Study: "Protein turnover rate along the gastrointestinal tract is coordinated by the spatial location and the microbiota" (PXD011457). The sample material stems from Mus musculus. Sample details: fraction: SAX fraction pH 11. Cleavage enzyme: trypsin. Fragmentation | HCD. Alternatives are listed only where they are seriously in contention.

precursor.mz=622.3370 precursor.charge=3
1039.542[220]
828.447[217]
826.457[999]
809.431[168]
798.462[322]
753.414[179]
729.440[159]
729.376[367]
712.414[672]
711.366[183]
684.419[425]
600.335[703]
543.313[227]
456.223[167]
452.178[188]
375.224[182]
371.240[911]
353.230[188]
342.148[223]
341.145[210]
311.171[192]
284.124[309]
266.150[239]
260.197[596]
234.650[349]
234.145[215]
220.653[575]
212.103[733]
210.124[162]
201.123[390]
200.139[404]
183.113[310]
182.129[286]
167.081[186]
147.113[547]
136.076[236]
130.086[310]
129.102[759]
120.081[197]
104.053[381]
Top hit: RLTPPFNPNVEGPADLK
P(correct): 0.99
Mods: none; Explained intensity: 71%; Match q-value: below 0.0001; Protein: Serine/threonine-protein kinase Sgk2 (Sgk2, Q9QZS5); Location: 304-320; Precursor neutral mass: 1863.989 Da; Order not fixed by the main ion series: R1-T3, P5-F6, P8-N9, P13-A14
Peak assignments: 826.457 -> b7, 371.240 -> b3, 129.102 -> y1-H2O, 212.103 -> int(NP), 600.335 -> y6, 712.414 -> b6, 260.197 -> y2, 147.113 -> y1, 684.419 -> a6, 729.376 -> y7, 234.650 -> b4²⁺, 798.462 -> a7, 130.086 -> y1-NH3, 284.124 -> int(EGP), 543.313 -> y5, 1039.542 -> y10, 828.447 -> y8, 341.145 -> int(GPAD), 120.081 -> imm(F), 311.171 -> int(PNV), 353.230 -> b3-H2O, 711.366 -> y7-H2O, 375.224 -> y3, 809.431 -> b7-NH3, 456.223 -> int(PPFN)